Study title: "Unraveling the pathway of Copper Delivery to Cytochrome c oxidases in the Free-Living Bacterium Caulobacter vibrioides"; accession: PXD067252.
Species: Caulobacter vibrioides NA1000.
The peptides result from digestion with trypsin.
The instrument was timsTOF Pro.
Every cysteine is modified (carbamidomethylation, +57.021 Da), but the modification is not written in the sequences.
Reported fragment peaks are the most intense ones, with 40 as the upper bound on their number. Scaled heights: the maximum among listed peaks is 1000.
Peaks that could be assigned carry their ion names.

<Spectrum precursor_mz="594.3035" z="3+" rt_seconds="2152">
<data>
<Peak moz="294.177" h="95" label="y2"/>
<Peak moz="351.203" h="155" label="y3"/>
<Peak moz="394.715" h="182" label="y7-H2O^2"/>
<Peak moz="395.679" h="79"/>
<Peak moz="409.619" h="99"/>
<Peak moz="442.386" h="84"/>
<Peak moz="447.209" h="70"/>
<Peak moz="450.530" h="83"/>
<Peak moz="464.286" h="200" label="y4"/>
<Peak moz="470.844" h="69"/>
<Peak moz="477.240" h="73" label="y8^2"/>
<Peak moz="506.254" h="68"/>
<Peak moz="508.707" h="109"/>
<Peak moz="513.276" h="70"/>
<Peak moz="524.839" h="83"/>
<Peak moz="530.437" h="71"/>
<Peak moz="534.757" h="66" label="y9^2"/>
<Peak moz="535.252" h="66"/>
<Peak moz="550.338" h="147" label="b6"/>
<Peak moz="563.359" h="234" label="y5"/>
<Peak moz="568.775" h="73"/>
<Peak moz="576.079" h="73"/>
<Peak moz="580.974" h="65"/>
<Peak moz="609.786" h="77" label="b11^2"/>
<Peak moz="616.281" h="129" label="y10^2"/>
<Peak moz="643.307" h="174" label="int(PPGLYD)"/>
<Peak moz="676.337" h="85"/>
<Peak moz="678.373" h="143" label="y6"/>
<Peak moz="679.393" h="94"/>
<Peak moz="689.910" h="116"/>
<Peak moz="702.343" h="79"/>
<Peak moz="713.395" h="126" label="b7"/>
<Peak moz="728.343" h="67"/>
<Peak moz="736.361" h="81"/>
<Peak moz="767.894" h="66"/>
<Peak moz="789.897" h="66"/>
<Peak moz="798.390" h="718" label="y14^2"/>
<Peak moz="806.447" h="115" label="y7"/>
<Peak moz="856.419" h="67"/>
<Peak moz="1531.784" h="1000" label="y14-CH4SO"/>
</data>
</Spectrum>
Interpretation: GKPPGLYDM(ox)QDVLGFK [99%]
Modified residues: oxidation on M9 | Theoretical neutral mass: 1779.8866 Da | Matched intensity: 66% | Protein's organism: Caulobacter vibrioides